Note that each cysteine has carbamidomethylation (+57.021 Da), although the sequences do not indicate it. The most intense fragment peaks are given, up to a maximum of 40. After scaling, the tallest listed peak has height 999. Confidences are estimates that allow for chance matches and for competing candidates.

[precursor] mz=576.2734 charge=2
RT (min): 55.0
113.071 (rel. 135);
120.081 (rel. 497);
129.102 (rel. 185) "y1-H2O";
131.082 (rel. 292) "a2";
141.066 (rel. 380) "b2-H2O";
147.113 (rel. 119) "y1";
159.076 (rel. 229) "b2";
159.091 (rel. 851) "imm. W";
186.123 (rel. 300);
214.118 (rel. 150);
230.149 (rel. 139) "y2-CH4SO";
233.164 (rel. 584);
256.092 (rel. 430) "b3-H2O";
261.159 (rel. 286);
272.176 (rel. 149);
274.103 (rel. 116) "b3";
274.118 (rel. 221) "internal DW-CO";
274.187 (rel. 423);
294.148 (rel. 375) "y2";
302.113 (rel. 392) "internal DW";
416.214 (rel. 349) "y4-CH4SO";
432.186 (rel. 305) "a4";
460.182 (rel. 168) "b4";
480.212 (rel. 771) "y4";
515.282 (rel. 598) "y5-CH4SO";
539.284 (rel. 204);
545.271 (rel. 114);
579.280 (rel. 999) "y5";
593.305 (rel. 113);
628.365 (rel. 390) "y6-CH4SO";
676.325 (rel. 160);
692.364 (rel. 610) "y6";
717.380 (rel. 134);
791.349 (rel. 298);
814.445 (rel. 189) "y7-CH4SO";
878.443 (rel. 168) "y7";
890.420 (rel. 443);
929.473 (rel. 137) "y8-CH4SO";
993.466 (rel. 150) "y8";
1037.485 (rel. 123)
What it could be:
1. GTDWIVGEM(ox)K, probability 99%
PTMs: oxidation on M9; Formula: C50H78N12O17S; Calculated mass: 1150.5329 Da; Residues the ladder does not order: G1-T2, G7-E8
Another precursor seems to contribute: IFVDTDADVR [z=2] - b2 261.16, y2 274.19, y6 676.33, y7 791.35, y8 890.42, y9 1037.49

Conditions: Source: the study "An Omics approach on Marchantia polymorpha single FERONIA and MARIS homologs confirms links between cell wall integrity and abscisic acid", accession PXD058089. The biological source of the sample is Marchantia polymorpha. Conditions of this sample: run type: fraction series; material: thallus with rhizoids; pooled conditions: Tak-1, Tak-2, Mpfer-1, Mpmri-1; extract: strong cation exchange fractionation; fraction: SCX fraction 5. Enzymatic digestion was performed using trypsin. The mass spectrometer used was Q Exactive Plus, with HCD as the fragmentation method.